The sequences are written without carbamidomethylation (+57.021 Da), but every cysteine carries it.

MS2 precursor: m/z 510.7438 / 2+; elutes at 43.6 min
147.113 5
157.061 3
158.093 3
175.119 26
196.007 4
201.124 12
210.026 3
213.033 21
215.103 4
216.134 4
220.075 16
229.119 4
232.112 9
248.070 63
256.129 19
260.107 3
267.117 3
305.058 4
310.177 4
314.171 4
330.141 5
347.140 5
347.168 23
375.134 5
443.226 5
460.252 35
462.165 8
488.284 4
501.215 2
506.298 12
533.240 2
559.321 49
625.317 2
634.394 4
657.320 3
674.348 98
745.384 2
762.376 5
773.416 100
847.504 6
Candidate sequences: {"SCVDVLGDR": "99%"}
Modifications: only the fixed ones | Chemical formula: C40H69N13O16S | Intensity explained: 79% | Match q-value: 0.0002 | Source protein: Complement component C9 (C9, P06683) | Neutral mass: 1019.473 Da
Peak labels:
147.113 5 ?
157.061 3 ?
158.093 3 y1-NH3
175.119 26 y1
196.007 4 ?
201.124 12 ?
210.026 3 ?
213.033 21 ?
215.103 4 int VD
216.134 4 ?
220.075 16 a2
229.119 4 ?
232.112 9 int CV-CO
248.070 63 b2
256.129 19 ?
260.107 3 int CV
267.117 3 ?
305.058 4 ?
310.177 4 ?
314.171 4 int VDV
330.141 5 y3-NH3
347.140 5 b3
347.168 23 y3
375.134 5 int CVD
443.226 5 y4-NH3
460.252 35 y4
462.165 8 b4
488.284 4 ?
501.215 2 ?
506.298 12 ?
533.240 2 ?
559.321 49 y5
625.317 2 ?
634.394 4 ?
657.320 3 y6-NH3
674.348 98 y6
745.384 2 ?
762.376 5 ?
773.416 100 y7
847.504 6 ?

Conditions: The sample was taken from Mus musculus. Sample details: material: cerebrospinal fluid. Enzyme: trypsin. The fragmentation method was HCD, and the measurements were made on Q Exactive HF.